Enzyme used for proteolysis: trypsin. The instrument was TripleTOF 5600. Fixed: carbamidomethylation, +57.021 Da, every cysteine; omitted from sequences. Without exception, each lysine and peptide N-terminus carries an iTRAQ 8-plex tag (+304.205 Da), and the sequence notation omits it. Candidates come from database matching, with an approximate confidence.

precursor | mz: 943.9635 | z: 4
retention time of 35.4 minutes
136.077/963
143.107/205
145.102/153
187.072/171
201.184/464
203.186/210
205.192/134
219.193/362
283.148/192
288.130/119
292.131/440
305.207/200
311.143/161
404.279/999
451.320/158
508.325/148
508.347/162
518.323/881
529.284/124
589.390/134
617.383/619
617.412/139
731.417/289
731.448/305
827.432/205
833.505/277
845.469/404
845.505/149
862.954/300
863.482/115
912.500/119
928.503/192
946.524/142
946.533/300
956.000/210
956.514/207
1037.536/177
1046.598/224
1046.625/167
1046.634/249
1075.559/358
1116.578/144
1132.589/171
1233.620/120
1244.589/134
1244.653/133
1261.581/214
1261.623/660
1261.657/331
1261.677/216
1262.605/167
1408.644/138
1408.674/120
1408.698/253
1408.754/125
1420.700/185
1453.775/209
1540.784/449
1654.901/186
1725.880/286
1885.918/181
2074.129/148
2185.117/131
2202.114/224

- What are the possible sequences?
  VNVNNTEGEFYQYSVALSYEDGRPVEGK
Reliability: 99%

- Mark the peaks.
  Imm-Y = 136.077 | internal EG = 187.072 | internal FY-CO = 283.148 | internal YQ = 292.131 | intact tag = 305.207 | internal FY = 311.143 | b1+ = 404.279 | y1+ = 451.320 | y2+ = 508.347 | b2+ = 518.323 | a3+ = 589.390 | b3+ = 617.383 | b4+ = 731.448 | y12++ = 827.432 | y5+ = 833.505 | b5+ = 845.469 | y13++ = 862.954 | y14++ = 912.500 | b6-H2O+ = 928.503 | b6+ = 946.524 | y15++ = 956.000 | y15++ 13C = 956.514 | y16++ = 1037.536 | y7+ = 1046.625 | b7+ = 1075.559 | b8+ = 1132.589 | a9+ = 1233.620 | b9-NH3+ = 1244.589 | b9+ = 1261.623 | b9+ 13C = 1262.605 | b10+ = 1408.698 | y10+ = 1453.775 | y11+ = 1540.784 | y16+ = 2074.129 | y17-NH3+ = 2185.117 | y17+ = 2202.114

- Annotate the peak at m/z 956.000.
  m/z 956.000 represents y15++, namely the last 15 residues (SVALSYEDGRPVEGK), charge 2+.

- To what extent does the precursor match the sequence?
  The mass error is -15.7 ppm, as the calculated m/z is 943.9783.

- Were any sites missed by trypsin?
  Missed cleavages: none.